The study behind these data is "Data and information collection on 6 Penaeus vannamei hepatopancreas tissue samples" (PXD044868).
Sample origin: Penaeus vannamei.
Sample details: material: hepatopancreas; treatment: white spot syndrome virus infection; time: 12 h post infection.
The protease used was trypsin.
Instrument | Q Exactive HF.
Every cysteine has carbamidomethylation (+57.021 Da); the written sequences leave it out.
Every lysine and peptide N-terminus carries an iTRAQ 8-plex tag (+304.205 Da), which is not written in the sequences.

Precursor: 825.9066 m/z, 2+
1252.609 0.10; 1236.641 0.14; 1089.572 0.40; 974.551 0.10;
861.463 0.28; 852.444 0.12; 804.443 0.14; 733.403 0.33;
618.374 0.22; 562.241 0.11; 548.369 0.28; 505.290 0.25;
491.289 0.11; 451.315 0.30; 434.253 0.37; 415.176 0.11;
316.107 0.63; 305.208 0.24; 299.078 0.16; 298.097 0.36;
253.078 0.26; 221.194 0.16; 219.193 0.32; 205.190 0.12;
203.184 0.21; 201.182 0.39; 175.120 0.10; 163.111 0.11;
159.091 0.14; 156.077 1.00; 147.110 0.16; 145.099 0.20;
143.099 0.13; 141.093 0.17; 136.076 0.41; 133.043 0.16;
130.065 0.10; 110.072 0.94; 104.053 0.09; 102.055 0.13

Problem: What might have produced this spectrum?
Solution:
#1 EAIDAGIDFVCH: 99%

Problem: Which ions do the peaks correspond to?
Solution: immonium E = 102.055; immonium H = 110.072; immonium C(cam) = 133.043; y1 = 156.077; y2-H2O = 298.097; y2 = 316.107; y3 = 415.176; b1 = 434.253; b2 = 505.290; y4 = 562.241; b3 = 618.374; b4 = 733.403; b5 = 804.443; b6 = 861.463; b7 = 974.551; b8 = 1089.572; b9 = 1236.641

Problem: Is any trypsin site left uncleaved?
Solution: No, none.

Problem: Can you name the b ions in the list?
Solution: b1, b2, b3, b4, b5, b6, b7, b8 and b9.